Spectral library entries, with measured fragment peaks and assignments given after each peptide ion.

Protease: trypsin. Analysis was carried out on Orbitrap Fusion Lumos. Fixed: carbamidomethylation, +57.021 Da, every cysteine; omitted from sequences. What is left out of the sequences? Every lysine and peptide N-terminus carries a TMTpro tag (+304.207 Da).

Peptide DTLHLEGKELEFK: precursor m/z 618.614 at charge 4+
110.071 | 51.7 "H immonium"
223.155 | 2.8 "LH-CO internal"
226.825 | 11.5
232.176 | 6.0
251.150 | 4.5 "LH internal"
305.214 | 7.3 "whole tag"
364.225 | 2.5
372.222 | 12.9
385.718 | 3.1
386.219 | 61.9 "b4^2"
388.288 | 7.2
420.241 | 14.1 "b1"
442.761 | 10.0 "b5^2"
451.319 | 20.2 "y1"
493.289 | 4.4 "a2"
498.277 | 4.7 "b6-H2O^2"
501.631 | 12.3 "b8^3"
507.281 | 13.1 "b6^2"
521.288 | 30.8 "b2"
535.313 | 6.1
535.793 | 6.8 "b7^2"
544.645 | 23.9 "b9^3"
582.340 | 6.9 "b10^3"
598.387 | 29.3 "y2"
606.377 | 15.9 "a3"
611.361 | 6.3
613.359 | 9.3 "y10^3"
616.360 | 7.2 "b3-H2O"
633.370 | 6.1
634.372 | 100.0 "b3"
727.432 | 20.3 "y3"
729.942 | 29.4 "y7^2"
754.367 | 11.3
771.102 | 24.9
771.434 | 48.4 "b4"
785.459 | 8.0 "y8-H2O^2"
794.463 | 34.8 "y8^2"
833.503 | 2.7
839.475 | 5.8
839.966 | 4.9
840.516 | 13.1 "y4"
846.467 | 4.8
851.006 | 25.4 "y9^2"
857.459 | 2.6
861.496 | 9.5
919.537 | 4.8 "y10^2"
937.528 | 4.1 "b11^2"
969.556 | 7.0 "y5"
990.541 | 3.2
1013.557 | 2.9 "b6"
1041.068 | 2.8
1067.075 | 2.8
1068.073 | 3.8
1075.080 | 4.9
1076.082 | 13.6
1103.621 | 3.2
1298.744 | 6.9
1409.777 | 2.4
1410.777 | 3.0
1426.782 | 3.3
1427.779 | 7.7
1428.788 | 9.7
1539.876 | 3.3
1540.865 | 7.2
Probability correct: 99%

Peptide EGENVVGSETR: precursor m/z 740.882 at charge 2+
175.119 | 10.8 "y1"
226.811 | 9.1
226.827 | 33.2
232.176 | 3.0
233.181 | 3.3
242.113 | 4.2
243.429 | 3.2
276.166 | 19.7 "y2"
300.482 | 2.7
343.162 | 2.9 "ENV internal"
406.263 | 3.9 "a1"
419.342 | 3.1
434.257 | 6.5 "b1"
519.381 | 2.6
547.249 | 3.7
549.263 | 5.5 "y5"
561.274 | 5.9
624.601 | 2.9
648.330 | 6.6 "y6"
675.321 | 20.9
676.449 | 3.5
717.364 | 5.4
730.690 | 2.4
731.370 | 3.2
731.872 | 8.0 "p-H2O^2"
734.362 | 9.9 "b4"
745.504 | 4.6
789.586 | 2.4
804.395 | 7.7
805.412 | 7.2
833.433 | 10.5 "b5"
844.420 | 3.2 "y8-NH3"
861.440 | 8.0 "y8"
905.445 | 14.4
927.997 | 3.0
932.502 | 5.2 "b6"
1046.462 | 6.8
1047.504 | 23.2 "y10"
1109.538 | 12.1
1176.543 | 6.0
1194.393 | 2.7
1205.590 | 4.3 "b9"
1248.579 | 5.7
1295.590 | 6.0
1302.591 | 13.6
1318.589 | 14.6
1319.610 | 65.9
1320.617 | 100.0
1323.595 | 15.3
1324.627 | 21.1
1349.619 | 5.5
1382.626 | 9.6
Probability correct: 99%